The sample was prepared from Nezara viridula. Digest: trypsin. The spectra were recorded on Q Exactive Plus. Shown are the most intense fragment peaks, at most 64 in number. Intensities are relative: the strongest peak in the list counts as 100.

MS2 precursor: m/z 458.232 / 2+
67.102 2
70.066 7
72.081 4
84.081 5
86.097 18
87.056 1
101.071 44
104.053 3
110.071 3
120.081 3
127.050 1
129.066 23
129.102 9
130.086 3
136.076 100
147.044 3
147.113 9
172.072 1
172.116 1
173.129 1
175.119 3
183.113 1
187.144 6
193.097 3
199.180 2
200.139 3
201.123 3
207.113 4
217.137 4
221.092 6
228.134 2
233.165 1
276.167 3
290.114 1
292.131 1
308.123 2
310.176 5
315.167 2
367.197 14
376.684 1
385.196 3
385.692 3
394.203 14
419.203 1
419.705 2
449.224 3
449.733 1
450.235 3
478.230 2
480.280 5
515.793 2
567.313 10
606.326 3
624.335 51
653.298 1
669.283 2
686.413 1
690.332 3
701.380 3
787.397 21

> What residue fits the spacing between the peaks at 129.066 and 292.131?
The interval measures 163.065 and matches tyrosine (Y), residue mass 163.063.

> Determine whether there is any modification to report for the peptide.
No reportable modification.

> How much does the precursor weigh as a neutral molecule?
914.449 Da, obtained as 2 × (m/z − 1.00728).

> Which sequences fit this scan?
GAYGSIGYK
Chance of being right: 99%
Also possible: nothing close

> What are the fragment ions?
immonium Y (136.08), y6 (624.34), a2 (101.07), b2 (129.07), y7 (787.40), immonium L/I (86.10), y3 (367.20), y7^2+ (394.20), y5 (567.31), y1-H2O (129.10), y1 (147.11), YG internal (221.09), immonium K-NH3 (84.08), y4 (480.28), y2 (310.18), y7-H2O^2+ (385.20), prec-H2O^2+ (449.22), y7-NH3^2+ (385.69), y1-NH3 (130.09), SI internal (201.12), YG-CO internal (193.10), y6-H2O (606.33), GSIG internal (315.17), YGS internal (308.12), YGS-H2O internal (290.11), SI-CO internal (173.13), b3 (292.13), SI-H2O internal (183.11)

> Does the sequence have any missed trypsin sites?
No, none.

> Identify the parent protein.
phenylalanine--tRNA ligase (NEZAVI_LOCUS9356, A0A9P0MKZ4), residues 303 to 311.

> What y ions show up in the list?
y1, y2, y3, y4, y5, y6 and y7.

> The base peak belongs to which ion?
The signal at m/z 136.076 is annotated immonium Y: the immonium ion of tyrosine.